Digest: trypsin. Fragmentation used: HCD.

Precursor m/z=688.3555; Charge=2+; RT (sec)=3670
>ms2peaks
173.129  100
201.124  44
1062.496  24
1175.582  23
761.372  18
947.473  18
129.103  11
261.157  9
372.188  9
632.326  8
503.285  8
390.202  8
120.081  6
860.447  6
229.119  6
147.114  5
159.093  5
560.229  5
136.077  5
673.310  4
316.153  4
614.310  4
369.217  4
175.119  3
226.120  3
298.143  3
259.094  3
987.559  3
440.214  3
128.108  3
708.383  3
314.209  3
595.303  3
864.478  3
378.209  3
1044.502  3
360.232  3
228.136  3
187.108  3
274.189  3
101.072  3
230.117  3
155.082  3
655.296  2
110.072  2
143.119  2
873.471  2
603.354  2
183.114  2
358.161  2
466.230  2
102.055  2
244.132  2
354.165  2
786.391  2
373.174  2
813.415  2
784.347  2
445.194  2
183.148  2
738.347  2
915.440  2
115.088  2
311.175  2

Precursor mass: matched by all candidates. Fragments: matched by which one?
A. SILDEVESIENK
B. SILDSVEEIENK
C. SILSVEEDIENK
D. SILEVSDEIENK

B fits best.

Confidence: 0.99
Fragment annotation: 147.114 is y1 +K; 261.157 is y2 +N; 390.202 is y3 +E; 503.285 is y4 +I; 632.326 is y5 +E; 761.372 is y6 +E; 860.447 is y7 +V; 947.473 is y8 +S; 1062.496 is y9 +D; 1175.582 is y10 +L; 201.124 is b2 +SI; 314.209 is b3 +L; 129.103 is y1-H2O; 244.132 is y2-NH3; 372.188 is y3-H2O; 373.174 is y3-NH3; 614.310 is y5-H2O; 1044.502 is y9-H2O; 183.114 is b2-H2O; 173.129 is a2; 187.108 is int. SV; 229.119 is int. LD; 259.094 is int. EE; 298.143 is int. LDS-H2O; 316.153 is int. LDS; 358.161 is int. VEE; 445.194 is int. SVEE; 102.055 is E immonium